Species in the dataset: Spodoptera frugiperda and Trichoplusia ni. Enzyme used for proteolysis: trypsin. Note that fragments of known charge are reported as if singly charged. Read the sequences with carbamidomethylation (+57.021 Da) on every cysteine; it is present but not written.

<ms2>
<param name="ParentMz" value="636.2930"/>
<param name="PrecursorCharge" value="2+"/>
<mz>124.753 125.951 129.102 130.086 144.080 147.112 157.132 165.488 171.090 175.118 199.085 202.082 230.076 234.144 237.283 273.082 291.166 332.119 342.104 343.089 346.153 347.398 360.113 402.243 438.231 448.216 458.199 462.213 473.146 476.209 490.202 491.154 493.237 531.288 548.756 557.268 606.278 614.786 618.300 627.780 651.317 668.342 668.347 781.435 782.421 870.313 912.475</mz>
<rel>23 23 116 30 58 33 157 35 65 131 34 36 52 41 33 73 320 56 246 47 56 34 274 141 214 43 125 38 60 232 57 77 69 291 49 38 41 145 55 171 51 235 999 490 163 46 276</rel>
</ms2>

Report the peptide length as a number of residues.
10 residues.

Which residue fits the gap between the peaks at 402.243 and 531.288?
That is a gap of 129.045, so it matches glutamate (E) (residue mass 129.043).

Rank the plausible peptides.
[Carbamyl]-DNSMIHELNR - 90%

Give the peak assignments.
175.118  y1
402.243  y3
531.288  y4
668.347  y5
781.435  y6
912.475  y7
557.268  y9 2+
273.082  b2
360.113  b3
491.154  b4
651.317  y5-NH3
548.756  y9-NH3 2+
342.104  b3-H2O
343.089  b3-NH3
473.146  b4-H2O
332.119  a3
627.780  parent-NH3 2+
202.082  internal NS

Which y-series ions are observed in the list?
y1, y3, y4, y5, y6, y7 and y9.

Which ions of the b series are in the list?
b2, b3 and b4.

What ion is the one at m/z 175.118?
Peak m/z 175.118 -> y1: the last residue (R), charge 1+.